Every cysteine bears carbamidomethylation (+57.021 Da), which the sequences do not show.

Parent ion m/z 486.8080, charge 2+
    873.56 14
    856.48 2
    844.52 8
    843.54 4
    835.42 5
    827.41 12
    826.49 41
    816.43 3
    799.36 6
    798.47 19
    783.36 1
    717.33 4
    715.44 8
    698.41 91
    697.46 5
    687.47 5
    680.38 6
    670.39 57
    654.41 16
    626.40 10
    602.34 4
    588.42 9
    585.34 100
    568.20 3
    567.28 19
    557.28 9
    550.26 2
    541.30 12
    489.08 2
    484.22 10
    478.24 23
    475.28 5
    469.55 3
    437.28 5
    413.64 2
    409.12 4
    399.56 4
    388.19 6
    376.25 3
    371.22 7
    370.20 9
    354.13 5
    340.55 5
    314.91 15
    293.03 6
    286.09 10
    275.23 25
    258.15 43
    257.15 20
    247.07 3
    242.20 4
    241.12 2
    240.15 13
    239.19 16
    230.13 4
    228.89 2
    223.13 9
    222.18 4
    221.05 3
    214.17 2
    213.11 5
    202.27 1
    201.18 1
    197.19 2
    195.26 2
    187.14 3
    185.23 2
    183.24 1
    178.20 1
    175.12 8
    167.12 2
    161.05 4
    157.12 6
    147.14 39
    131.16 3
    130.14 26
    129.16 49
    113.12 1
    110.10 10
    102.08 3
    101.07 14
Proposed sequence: KEILTLQK
Reliability: 99%
PTMs: none | Intensity explained: 58% | Bond coverage: 7 of 7 | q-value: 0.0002 | Precursor neutral mass: 971.601 Da | Residues the ladder does not order: none
Identified fragments: 101.07 = a1+ | 129.16 = y1-H2O+ | 147.14 = y1+ | 230.13 = a2+ | 257.15 = y2-H2O+ | 258.15 = b2+ | 275.23 = y2+ | 354.13 = b3-NH3+ | 370.20 = y3-H2O+ | 388.19 = y3+ | 484.22 = b4+ | 567.28 = b5-H2O+ | 568.20 = b5-H2O+ 13C | 585.34 = b5+ | 602.34 = y5+ | 680.38 = b6-H2O+ | 697.46 = y6-H2O+ | 698.41 = b6+ | 715.44 = y6+ | 798.47 = a7+ | 826.49 = b7+ | 827.41 = b7+ 13C | 844.52 = y7+

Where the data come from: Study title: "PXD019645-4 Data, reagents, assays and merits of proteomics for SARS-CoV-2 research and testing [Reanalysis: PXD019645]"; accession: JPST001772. Digestion was done with trypsin. The instrument used was Orbitrap Fusion Lumos. MS2 resolution: low (0.5 m/z tolerance).